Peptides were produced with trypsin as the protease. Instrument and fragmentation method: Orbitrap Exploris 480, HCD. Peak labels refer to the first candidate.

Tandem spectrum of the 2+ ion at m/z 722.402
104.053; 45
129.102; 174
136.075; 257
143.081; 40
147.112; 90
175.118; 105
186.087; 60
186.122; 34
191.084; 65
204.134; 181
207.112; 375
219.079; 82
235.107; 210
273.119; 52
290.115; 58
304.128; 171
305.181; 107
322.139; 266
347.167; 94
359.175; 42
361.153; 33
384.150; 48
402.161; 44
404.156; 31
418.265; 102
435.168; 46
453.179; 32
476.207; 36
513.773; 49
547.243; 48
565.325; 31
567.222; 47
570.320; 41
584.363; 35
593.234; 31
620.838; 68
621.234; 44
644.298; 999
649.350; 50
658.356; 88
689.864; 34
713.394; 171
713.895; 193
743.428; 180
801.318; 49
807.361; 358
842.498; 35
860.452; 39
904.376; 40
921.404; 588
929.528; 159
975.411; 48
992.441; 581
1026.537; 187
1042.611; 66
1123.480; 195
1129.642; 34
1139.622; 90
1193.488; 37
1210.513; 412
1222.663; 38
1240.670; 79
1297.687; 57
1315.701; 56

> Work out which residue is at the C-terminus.
K, lysine.

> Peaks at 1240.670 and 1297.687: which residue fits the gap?
The residue matching the gap of 57.017 is glycine (G), residue mass 57.021.

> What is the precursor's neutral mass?
Neutral mass: 1442.789 Da; formula: (m/z − 1.00728) × 2.

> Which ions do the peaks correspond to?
{"y1": 147.112, "y2": 204.134, "y3": 305.181, "y4": 418.265, "y8": 860.452, "y10": 1129.642, "y10 2+": 565.325, "y12": 1315.701, "y12 2+": 658.356, "b2": 186.122, "b9": 1026.537, "b9 2+": 513.773, "b10": 1139.622, "b10 2+": 570.320, "b11": 1240.670, "b11 2+": 620.838, "b12": 1297.687, "b12 2+": 649.350, "y1-H2O": 129.102, "b11-H2O": 1222.663, "precursor-H2O 2+": 713.394, "precursor-NH3 2+": 713.895, "imm(M)": 104.053}

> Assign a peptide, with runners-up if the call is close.
KGELRPMVDLTGK
Confidence: very high
Other possibilities: -
Probably co-isolated: AYSMANYPAEGDR/2 at m/z 722.81, with y1 175.118, b2 235.107, b3 322.139, y3 347.167, b4 453.179, y4 476.207, y5 547.243, y6 644.298, b7 801.318, y7 807.361, y8 921.404, y9 992.441, y10 1123.480, y11 1210.513